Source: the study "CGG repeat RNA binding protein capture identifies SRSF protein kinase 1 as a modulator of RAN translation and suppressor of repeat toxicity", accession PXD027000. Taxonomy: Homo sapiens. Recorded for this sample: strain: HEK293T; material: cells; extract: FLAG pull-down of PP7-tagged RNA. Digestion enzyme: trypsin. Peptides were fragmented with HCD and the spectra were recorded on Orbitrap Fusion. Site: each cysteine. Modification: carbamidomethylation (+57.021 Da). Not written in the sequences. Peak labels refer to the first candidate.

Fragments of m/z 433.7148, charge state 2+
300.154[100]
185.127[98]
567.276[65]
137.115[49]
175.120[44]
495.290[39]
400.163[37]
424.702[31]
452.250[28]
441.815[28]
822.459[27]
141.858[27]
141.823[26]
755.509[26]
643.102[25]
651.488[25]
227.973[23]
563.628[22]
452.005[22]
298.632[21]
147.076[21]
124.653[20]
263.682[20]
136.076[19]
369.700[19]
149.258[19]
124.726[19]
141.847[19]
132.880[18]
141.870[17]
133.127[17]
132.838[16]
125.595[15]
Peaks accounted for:
m/z 185.127: y1
m/z 300.154: y2
m/z 424.702: precursor-H2O++
m/z 452.250: b4
m/z 567.276: b5
Peptide matches:
#1 R[Label:13C(6)15N(4)]GLDDDR[Label:13C(6)15N(4)]: fairly confident
Mods: a heavy SILAC label on R1 and a heavy SILAC label on R7 | Formula: C20[13C]12H55N5[15N]8O14 | Precursor mass error: -0.7 ppm | Intensity explained: 32% | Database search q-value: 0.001 | Taxon: Homo sapiens | Neutral mass: 865.415 Da | Order not shown by the fragments: R1-D4